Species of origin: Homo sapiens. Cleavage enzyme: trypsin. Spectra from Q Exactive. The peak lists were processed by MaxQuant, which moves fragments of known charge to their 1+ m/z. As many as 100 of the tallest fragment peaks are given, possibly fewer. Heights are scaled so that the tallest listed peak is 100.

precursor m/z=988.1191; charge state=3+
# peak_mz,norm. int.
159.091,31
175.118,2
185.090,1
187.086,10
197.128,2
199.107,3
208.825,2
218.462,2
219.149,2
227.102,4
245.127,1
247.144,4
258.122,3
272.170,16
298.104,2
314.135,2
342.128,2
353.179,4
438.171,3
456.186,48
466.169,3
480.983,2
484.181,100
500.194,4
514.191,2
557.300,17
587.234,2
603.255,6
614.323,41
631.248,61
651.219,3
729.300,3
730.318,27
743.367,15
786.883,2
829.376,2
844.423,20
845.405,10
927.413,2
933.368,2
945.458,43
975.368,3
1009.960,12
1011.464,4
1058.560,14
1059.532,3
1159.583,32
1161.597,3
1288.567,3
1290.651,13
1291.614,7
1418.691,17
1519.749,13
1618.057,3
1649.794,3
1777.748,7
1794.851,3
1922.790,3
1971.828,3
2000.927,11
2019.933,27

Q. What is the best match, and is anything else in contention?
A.
* (pyro)-QDAWFVVDPESGETQMTLTTEGPSTPR, 0.99

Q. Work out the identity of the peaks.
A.
484.181	b(4)
631.248	b(5)
456.186	a(4)
945.458	y(9)
614.323	y(6)
1159.583	y(11)
159.091	Imm-W
730.318	b(6)
844.423	y(8)
557.300	y(5)
1418.691	y(13)
272.170	y(2)
743.367	y(7)
1058.560	y(10)
1290.651	y(12)
1519.749	y(14)
1009.960	y(19)(2+)
2000.927	y(19)-H2O
603.255	a(5)
227.102	int. PE
500.194	int. PESGE
247.144	int. FV
258.122	int. AW
199.107	int. TP
466.169	b(4)-H2O
829.376	b(7)
314.135	int. PES
342.128	int. DPE
219.149	int. FV-CO
298.104	b(3)
175.118	y(1)
185.090	int. PS

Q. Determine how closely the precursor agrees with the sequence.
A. The error is +0.6 ppm relative to the theoretical m/z of 988.1186.

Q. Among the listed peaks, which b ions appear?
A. b3, b4, b5, b6 and b7.

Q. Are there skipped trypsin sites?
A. It has none.

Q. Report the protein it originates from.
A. Serine/threonine-protein kinase/endoribonuclease IRE2 (ERN2, Q76MJ5), residues 130 to 156.